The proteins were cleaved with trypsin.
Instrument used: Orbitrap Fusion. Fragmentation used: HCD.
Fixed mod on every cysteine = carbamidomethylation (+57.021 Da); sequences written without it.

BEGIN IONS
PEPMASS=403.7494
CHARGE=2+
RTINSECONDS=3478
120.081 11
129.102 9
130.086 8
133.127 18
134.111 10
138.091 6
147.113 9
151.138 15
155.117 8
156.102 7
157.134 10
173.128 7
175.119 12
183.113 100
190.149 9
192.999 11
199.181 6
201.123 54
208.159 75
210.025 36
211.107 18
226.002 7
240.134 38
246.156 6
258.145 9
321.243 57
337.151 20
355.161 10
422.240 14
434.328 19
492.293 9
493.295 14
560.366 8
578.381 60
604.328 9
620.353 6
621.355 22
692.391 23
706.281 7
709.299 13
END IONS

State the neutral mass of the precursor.
805.484 Da, calculated as (m/z − 1.00728) × 2.

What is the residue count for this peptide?
Its length is 8 residues.

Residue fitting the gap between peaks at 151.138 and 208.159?
The gap comes to 57.021. The residue that fits is glycine (G), residue mass 57.021.

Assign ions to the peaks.
- y1+, 151.14
- y2+, 208.16
- y3+, 321.24
- y4+, 434.33
- y6+, 578.38
- y1-H2O+, 133.13
- y1-NH3+, 134.11
- y2-H2O+, 190.15
- y6-H2O+, 560.37
- b2-H2O+, 211.11
- b4-H2O+, 355.16
- a2+, 201.12
- a3+, 258.15

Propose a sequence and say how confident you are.
EVGSIIGK(+4.03), 99%

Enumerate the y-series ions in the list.
y1, y2, y3, y4 and y6.

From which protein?
Poly(rC)-binding protein 1 (PCBP1, Q15365), residues 24 to 31 (shared; other genes: 3).